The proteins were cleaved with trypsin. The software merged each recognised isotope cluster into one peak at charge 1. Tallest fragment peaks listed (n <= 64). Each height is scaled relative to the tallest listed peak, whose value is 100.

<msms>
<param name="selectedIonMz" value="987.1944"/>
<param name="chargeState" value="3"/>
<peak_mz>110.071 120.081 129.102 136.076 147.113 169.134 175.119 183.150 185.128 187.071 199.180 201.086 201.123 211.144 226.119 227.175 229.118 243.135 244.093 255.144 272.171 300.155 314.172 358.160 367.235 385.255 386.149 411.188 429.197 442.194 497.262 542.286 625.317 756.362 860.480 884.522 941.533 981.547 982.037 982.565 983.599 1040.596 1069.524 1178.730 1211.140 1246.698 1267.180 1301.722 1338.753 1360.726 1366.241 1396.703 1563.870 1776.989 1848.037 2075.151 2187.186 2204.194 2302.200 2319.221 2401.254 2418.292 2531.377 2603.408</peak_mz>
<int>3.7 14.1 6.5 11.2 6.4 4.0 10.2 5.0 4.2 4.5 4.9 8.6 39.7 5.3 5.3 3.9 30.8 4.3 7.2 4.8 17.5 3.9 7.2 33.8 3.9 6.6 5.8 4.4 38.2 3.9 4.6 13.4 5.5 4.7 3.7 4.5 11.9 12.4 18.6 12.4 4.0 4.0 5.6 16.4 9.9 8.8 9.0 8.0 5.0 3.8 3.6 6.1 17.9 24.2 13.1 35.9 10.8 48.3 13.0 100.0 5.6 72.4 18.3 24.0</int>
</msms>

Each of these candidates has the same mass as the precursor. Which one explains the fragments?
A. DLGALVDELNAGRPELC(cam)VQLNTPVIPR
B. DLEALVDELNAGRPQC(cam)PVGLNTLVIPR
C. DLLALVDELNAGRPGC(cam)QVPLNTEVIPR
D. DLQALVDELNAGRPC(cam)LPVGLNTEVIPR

The answer is B.

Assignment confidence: very strong, 99%
What each peak is: 2319.221 [y21], 2418.292 [y22], 2204.194 [y20], 201.123 [a2], 429.197 [b4], 2075.151 [y19], 358.160 [b3], 229.118 [b2], 1776.989 [y16], 2531.377 [y23], 1563.870 [y14], 272.171 [y2], 1178.730 [y11], 542.286 [b5], 1848.037 [y17], 2302.200 [y21-NH3], 981.547 [y18 2+], 2187.186 [y20-NH3], 175.119 [y1], 201.086 [int(EA)], 1301.722 [y24 2+], 314.172 [int(LEA)], 385.255 [y3], 1396.703 [b13], 386.149 [int(PQC(cam))], 2401.254 [y22-NH3], 226.119 [int(PQ)], 211.144 [int(IP)], 183.150 [int(IP-CO)], 1338.753 [y12], 255.144 [y2-NH3], 411.188 [b4-H2O], 243.135 [int(LE)], 185.128 [int(AL)], 367.235 [int(PVGL)], 860.480 [y15 2+], 1366.241 [y25 2+]